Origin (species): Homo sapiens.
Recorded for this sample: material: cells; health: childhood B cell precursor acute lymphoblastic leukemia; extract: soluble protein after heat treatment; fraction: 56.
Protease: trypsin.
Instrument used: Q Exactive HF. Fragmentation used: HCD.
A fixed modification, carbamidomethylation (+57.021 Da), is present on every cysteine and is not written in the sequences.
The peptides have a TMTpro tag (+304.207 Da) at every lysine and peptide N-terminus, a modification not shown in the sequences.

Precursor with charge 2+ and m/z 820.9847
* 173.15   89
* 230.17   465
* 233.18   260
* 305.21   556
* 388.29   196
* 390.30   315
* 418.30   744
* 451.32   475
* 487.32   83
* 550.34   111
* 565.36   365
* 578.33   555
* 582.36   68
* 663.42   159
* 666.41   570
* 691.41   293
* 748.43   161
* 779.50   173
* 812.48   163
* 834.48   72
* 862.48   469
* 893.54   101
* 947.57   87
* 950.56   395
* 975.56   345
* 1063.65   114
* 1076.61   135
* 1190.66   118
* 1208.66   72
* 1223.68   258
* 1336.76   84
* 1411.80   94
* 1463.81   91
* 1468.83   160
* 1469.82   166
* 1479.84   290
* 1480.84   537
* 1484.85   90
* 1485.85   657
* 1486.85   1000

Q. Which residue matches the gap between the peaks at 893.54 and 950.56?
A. Measured gap 57.02 versus residue mass 57.02: a match to glycine (G).

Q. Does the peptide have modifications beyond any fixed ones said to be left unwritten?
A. None to report.

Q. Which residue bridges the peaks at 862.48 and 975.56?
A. Observed difference: 113.08. Matching residue: leucine or isoleucine (L/I). Residue mass: 113.08.

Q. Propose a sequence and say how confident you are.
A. LCIGNITNK (confidence 0.99)

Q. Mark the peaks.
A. {"451.32": "y1", "565.36": "y2", "666.41": "y3", "779.50": "y4", "893.54": "y5", "950.56": "y6", "1063.65": "y7", "1223.68": "y8", "418.30": "b1", "578.33": "b2", "691.41": "b3", "748.43": "b4", "862.48": "b5", "975.56": "b6", "1076.61": "b7", "1190.66": "b8", "390.30": "a1", "550.34": "a2", "663.42": "a3", "834.48": "a5", "947.57": "a6", "812.48": "precursor-NH3²⁺", "305.21": "intact tag"}

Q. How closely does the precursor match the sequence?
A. Theoretical m/z = 820.9861, thus error = -1.7 ppm.

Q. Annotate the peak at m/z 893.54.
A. What appears at m/z 893.54 is y5, namely the last 5 residues (NITNK), charge 1+.

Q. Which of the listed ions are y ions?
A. y1, y2, y3, y4, y5, y6, y7 and y8.

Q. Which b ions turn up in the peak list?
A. b1, b2, b3, b4, b5, b6, b7 and b8.